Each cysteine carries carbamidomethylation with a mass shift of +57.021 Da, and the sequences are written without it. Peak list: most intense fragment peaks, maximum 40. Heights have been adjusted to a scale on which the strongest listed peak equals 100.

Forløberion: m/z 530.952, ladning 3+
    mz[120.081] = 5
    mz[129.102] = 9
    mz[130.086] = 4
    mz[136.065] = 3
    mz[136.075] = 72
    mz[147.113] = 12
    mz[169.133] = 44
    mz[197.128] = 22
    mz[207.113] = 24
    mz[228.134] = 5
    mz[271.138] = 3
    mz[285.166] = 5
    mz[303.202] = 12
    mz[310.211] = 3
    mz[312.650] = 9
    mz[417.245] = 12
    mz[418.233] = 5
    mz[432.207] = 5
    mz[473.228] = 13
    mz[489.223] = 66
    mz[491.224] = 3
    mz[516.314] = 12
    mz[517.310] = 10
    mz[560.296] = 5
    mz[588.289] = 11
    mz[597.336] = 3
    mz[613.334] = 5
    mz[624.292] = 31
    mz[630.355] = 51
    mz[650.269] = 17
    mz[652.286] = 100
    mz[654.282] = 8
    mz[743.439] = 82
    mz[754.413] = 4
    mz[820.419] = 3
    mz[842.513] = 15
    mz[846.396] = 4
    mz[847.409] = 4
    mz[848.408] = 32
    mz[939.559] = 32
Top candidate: RQM[+15.9949]GYPVLNVNGVK (0.99)
Chemical formula: C69H115N21O20S | Explained intensity: 84% | Bonds covered: 10 of 13 | Species: Homo sapiens | Observed mass: 1589.834 Da
Peak assignments:
* 129.102 = y1-H2O
* 130.086 = y1-NH3
* 136.075 = imm. Y
* 147.113 = y1
* 169.133 = internal PV-CO
* 197.128 = internal PV
* 228.134 = internal LN
* 271.138 = internal VNG
* 285.166 = b2
* 303.202 = y3
* 310.211 = internal PVL
* 417.245 = y4
* 489.223 = b4
* 516.314 = y5
* 588.289 = b5-CH4SO
* 613.334 = y6-NH3
* 624.292 = a5
* 630.355 = y6
* 652.286 = b5
* 743.439 = y7
* 842.513 = y8
* 848.408 = b7
* 939.559 = y9

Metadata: Sample source (organism): Homo sapiens. Peptides were fragmented with HCD.